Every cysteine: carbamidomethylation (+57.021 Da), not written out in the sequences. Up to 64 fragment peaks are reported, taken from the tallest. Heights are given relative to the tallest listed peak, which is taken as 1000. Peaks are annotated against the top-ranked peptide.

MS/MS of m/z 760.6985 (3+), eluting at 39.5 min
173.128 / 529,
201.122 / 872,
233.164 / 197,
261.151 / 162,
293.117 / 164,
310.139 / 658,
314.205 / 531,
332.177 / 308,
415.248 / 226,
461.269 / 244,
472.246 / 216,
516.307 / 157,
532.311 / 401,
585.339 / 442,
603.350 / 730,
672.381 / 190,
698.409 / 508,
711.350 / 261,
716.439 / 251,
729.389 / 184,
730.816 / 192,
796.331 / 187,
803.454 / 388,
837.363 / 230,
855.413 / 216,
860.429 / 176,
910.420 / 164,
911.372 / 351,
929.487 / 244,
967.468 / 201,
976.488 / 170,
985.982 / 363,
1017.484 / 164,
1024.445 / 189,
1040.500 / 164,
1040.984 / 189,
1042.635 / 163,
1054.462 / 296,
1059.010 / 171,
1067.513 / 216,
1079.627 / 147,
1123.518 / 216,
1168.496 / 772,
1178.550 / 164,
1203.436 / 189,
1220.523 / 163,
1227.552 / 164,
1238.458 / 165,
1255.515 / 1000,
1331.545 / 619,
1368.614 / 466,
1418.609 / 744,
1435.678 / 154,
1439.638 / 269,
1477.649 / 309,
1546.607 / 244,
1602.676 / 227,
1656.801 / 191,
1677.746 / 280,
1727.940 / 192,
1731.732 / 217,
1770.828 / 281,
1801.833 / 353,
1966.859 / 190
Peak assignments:
  173.128 a2
  201.122 b2
  293.117 y2-NH3
  310.139 y2
  314.205 b3
  461.269 b4
  532.311 b5
  585.339 b6-H2O
  603.350 b6
  698.409 b7-H2O
  716.439 b7
  730.816 y13-NH3++
  803.454 b8
  837.363 y7-NH3
  855.413 b17++
  910.420 y17++
  929.487 b10-H2O
  985.982 b19++
  1040.500 y19++
  1040.984 y19++ isotope
  1059.010 b20-NH3++
  1067.513 b20++
  1203.436 y10-NH3
  1220.523 y10
  1477.649 y13
  1546.607 y14-H2O
  1677.746 y15
  1731.732 y16-NH3
  1801.833 y17-H2O
  1966.859 y18
Hits:
#1 TVLFAALSGSLDNHPDAFNYQ, probability 0.99
PTMs: none | Elemental formula: C103H150N26O33 | Precursor mass error: -5.3 ppm | Intensity explained: 51% | Bond coverage: 11 of 20 | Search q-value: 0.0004 | Neutral mass: 2279.074 Da | Order not shown by the fragments: T1-V2, G9-L11, D12-A17, F18-N19

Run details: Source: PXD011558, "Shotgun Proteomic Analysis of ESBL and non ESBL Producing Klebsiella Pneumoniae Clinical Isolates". Sample species: Klebsiella pneumoniae subsp. pneumoniae KP5-1. The digesting enzyme was trypsin. Measurements were performed with TripleTOF 5600 as the instrument.